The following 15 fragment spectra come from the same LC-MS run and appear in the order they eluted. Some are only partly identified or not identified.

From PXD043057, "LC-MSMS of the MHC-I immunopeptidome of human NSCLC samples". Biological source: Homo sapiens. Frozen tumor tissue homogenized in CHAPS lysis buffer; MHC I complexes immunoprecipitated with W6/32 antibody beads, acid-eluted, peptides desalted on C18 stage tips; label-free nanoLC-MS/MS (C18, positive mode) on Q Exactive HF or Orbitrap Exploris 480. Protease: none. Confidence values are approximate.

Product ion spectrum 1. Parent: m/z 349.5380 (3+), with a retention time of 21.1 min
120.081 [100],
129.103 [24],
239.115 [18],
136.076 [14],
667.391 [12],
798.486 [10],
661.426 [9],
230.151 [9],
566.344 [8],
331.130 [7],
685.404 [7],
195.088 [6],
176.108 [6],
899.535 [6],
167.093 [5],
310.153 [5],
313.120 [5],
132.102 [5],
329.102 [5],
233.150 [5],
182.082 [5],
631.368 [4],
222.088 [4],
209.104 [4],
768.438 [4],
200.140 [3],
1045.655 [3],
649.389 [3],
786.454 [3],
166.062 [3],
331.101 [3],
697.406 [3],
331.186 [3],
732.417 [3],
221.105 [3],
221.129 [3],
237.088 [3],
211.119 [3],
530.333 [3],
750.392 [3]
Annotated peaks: 132.10 is y1 +L | 233.15 is y2 +T | 661.43 is y6 | 798.49 is y7 +H | 899.54 is y8 +T | 221.13 is a2 | 200.14 is AK internal | 209.10 is HA internal | 211.12 is TH-CO internal | 221.11 is TH-H2O internal | 230.15 is KT internal | 239.12 is TH internal | 310.15 is THA internal | 120.08 is immonium F
Candidates:
- FTHAKTKTL (90%)
Precursor mass error: +0.1 ppm
Order not shown by the fragments: A4-K7

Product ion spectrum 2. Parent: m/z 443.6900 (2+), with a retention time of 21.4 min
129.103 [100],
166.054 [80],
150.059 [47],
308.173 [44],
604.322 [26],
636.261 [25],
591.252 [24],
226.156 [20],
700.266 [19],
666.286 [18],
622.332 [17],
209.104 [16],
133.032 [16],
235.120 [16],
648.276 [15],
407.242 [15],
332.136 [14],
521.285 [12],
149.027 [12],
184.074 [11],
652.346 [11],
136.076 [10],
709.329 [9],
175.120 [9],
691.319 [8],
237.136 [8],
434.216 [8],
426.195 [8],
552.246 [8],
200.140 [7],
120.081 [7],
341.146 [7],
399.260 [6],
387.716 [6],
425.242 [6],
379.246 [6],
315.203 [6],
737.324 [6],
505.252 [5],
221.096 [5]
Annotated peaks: 150.06 is y1 +M | 221.10 is y2 +A | 235.12 is b2 +HP | 666.29 is b7 | 737.32 is b8 +A | 332.14 is b3-H2O | 591.25 is b6-H2O | 648.28 is b7-H2O | 709.33 is a8
Candidates:
- HPDSATGAM (75%)
- other (25%)

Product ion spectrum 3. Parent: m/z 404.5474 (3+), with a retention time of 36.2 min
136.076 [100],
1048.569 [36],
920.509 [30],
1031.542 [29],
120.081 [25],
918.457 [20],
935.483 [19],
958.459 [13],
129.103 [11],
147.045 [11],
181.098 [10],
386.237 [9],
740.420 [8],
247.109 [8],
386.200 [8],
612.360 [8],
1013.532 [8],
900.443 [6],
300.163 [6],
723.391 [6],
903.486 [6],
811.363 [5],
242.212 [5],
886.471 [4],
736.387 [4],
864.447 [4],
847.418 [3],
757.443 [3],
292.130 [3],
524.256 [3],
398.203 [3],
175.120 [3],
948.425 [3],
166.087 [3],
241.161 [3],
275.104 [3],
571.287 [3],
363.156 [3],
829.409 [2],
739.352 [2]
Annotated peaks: 757.44 is y6 | 920.51 is y7 +Y | 1048.57 is y8 +Q | 292.13 is b2 +YQ | 612.36 is y5-NH3 | 740.42 is y6-NH3 | 903.49 is y7-NH3 | 1031.54 is y8-NH3 | 275.10 is b2-NH3 | 136.08 is immonium Y
Candidates:
- YQYQNRRAL (90%)
Precursor mass error: -0.3 ppm
Order not shown by the fragments: Q4-L9

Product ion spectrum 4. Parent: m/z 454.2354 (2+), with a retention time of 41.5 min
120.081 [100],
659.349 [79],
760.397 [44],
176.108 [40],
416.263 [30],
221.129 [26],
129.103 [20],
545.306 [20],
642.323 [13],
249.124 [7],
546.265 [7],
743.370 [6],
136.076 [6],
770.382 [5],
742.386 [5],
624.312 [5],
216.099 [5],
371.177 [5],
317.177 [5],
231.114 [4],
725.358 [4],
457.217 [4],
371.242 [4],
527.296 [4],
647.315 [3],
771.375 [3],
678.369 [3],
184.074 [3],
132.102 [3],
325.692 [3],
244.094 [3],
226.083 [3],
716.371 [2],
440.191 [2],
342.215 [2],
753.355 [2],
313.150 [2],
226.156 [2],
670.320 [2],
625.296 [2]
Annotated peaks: 132.10 is y1 +L | 416.26 is y4 +GRA | 545.31 is y5 +E | 659.35 is y6 +N | 760.40 is y7 +T | 249.12 is b2 +FT | 342.22 is y3-NH3 | 527.30 is y5-H2O | 642.32 is y6-NH3 | 742.39 is y7-H2O | 743.37 is y7-NH3 | 231.11 is b2-H2O | 221.13 is a2 | 216.10 is TN internal | 226.08 is NE-H2O internal | 244.09 is NE internal | 457.22 is NEGR internal | 120.08 is immonium F
Candidates:
- FTNEGRAL (95%)
Precursor mass error: +0.3 ppm
Order not shown by the fragments: G5-A7

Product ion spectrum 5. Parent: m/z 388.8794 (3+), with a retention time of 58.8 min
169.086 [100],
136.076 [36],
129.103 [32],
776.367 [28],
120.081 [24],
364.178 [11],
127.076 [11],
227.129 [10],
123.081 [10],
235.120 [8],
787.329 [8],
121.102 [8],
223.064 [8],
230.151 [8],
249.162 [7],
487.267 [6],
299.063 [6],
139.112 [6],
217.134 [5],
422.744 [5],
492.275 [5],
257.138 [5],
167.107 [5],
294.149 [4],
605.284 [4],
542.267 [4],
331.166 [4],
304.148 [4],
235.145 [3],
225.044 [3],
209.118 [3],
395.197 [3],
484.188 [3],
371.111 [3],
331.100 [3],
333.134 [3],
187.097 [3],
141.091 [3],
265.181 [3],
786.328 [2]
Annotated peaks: 294.15 is y2 +KM[+15.9949] | 395.20 is y3 +T | 542.27 is y4 +F | 235.12 is b2 +HP | 230.15 is y2-CH4SO | 364.18 is b3-H2O | 492.28 is b4-H2O | 120.08 is immonium F
Candidates:
- HPFKIFTKM[+15.9949] (80%)
- other (20%)

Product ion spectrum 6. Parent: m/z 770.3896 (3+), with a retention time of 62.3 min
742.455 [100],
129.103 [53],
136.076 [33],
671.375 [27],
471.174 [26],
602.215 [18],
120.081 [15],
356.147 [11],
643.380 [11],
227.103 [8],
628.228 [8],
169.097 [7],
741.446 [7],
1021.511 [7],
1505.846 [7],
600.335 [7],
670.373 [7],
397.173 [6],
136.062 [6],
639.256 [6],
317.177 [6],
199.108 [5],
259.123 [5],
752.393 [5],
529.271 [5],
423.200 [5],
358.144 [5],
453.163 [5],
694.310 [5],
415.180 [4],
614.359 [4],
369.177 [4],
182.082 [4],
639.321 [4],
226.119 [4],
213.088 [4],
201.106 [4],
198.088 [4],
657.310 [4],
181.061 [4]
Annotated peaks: nothing assigned
Candidates: no confident match

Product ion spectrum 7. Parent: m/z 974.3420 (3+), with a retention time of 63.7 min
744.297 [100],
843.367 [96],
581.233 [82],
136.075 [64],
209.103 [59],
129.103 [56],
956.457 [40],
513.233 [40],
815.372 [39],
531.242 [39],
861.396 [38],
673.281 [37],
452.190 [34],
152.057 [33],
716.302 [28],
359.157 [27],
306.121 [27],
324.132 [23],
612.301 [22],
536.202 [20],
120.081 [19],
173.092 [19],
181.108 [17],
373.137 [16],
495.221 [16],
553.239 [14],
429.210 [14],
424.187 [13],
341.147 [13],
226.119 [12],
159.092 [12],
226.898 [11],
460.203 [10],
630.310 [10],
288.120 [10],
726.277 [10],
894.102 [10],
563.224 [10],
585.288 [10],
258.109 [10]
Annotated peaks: nothing assigned
Candidates: not identified

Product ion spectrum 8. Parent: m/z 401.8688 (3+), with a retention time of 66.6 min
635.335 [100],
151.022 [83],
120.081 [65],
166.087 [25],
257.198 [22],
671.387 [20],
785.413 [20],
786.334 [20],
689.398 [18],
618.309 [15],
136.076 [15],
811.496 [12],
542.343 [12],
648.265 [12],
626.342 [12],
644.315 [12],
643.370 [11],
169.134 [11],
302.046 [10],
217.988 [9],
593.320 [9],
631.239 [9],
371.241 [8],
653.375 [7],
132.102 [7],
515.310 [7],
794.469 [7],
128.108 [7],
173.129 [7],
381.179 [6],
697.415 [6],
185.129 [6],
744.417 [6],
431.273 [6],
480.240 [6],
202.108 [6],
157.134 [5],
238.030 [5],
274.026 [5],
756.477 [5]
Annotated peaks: nothing assigned
Candidates: not identified

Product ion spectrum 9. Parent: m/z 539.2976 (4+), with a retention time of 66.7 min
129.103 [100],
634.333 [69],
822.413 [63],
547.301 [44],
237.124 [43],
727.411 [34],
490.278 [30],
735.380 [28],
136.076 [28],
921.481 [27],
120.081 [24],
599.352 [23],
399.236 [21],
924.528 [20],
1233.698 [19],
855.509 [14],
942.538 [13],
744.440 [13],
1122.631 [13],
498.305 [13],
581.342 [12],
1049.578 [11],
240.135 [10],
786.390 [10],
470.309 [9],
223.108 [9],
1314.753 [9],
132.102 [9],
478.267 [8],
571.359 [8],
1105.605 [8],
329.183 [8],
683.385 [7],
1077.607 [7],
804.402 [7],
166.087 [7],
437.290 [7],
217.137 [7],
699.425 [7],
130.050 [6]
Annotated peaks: nothing assigned
Candidates: no confident match

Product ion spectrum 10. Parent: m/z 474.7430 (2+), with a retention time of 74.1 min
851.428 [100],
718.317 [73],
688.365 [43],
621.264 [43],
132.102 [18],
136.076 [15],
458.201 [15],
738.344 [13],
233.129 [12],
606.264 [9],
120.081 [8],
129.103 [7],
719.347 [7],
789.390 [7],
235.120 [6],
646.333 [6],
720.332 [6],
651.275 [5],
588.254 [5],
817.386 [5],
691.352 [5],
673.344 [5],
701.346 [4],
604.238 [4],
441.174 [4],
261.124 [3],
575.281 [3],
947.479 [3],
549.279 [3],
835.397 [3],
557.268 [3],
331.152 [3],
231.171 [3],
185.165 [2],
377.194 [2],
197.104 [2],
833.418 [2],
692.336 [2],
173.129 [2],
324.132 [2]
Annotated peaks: 132.10 is y1 +L | 231.17 is y2 +V | 688.37 is y6 | 851.43 is y7 +Y | 261.12 is b2 +PY | 718.32 is b6 | 817.39 is b7 +V | 833.42 is y7-H2O | 233.13 is a2 | 789.39 is a7 | 377.19 is YGR internal | 458.20 is GRED internal | 136.08 is immonium Y
Candidates:
- PYGREDVL (85%)
- other (15%)
Precursor mass error: +0.2 ppm
Order not shown by the fragments: G3-D6

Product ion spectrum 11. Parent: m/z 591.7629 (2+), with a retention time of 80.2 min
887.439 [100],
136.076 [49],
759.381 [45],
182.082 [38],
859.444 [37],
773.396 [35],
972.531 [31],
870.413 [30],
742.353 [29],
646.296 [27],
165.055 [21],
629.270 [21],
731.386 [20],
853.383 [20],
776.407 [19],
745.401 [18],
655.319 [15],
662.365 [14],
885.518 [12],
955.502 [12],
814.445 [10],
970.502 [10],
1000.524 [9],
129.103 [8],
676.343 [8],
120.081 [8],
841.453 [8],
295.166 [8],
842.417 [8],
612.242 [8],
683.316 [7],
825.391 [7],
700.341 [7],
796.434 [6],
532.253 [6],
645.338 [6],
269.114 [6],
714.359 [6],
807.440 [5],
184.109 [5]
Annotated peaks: nothing assigned
Candidates: unidentified
A peptide near this m/z would explain some peaks: NPYRDLQIY, charge 2, m/z 591.30; its peaks: 182.08 is y1 | 295.17 is y2 | 646.30 is b5 | 759.38 is b6 | 807.44 is y6 | 887.44 is b7 | 970.50 is y7 | 1000.52 is b8

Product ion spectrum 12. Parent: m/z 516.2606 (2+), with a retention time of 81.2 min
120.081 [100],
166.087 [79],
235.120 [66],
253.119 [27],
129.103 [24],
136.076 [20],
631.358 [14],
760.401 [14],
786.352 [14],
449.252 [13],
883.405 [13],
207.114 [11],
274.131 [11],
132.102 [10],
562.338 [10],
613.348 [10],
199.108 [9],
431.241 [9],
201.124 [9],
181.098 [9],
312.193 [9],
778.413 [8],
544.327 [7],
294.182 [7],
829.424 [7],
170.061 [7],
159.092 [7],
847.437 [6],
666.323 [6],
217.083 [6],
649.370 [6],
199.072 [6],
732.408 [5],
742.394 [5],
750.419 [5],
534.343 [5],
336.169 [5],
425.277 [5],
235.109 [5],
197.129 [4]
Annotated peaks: nothing assigned
Candidates: no confident match

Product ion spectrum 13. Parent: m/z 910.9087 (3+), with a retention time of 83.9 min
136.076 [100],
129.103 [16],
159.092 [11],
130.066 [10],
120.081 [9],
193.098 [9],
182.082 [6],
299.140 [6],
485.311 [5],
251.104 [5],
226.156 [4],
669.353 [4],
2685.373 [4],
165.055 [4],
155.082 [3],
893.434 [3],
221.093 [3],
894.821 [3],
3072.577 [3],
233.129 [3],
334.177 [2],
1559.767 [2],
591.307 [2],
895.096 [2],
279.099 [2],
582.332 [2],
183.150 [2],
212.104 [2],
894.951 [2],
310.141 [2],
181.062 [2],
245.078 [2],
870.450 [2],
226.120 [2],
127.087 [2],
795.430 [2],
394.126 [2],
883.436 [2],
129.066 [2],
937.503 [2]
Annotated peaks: nothing assigned
Candidates: unknown

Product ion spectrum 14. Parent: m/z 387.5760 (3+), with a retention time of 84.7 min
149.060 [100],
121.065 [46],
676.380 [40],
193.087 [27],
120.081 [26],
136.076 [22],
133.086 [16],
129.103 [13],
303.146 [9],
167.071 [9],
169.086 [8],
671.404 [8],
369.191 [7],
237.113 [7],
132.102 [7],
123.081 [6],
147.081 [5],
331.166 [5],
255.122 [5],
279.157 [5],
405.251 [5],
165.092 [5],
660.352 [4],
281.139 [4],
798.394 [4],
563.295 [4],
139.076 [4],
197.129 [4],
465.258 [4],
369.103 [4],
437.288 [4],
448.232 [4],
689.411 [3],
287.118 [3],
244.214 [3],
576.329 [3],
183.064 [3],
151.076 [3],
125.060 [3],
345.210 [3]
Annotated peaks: 132.10 is y1 +I | 576.33 is b4 | 689.41 is b5 +L | 345.21 is b5++ | 671.40 is b5-H2O | 136.08 is immonium Y
Candidates:
- KYRQLLQVI (30%)
- RYQKLIVQI (20%)
- other (50%)
The evidence is split between these peptides.

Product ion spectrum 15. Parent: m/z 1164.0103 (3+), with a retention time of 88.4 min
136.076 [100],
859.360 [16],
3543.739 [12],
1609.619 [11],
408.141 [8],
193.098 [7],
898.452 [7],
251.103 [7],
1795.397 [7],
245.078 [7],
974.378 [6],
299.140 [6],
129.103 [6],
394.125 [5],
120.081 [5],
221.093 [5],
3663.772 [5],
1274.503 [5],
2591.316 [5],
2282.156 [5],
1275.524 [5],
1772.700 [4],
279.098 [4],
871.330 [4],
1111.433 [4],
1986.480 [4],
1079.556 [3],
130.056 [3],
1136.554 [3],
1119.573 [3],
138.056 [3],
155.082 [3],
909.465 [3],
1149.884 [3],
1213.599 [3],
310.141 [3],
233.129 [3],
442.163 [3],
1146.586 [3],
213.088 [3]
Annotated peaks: nothing assigned
Candidates: unassigned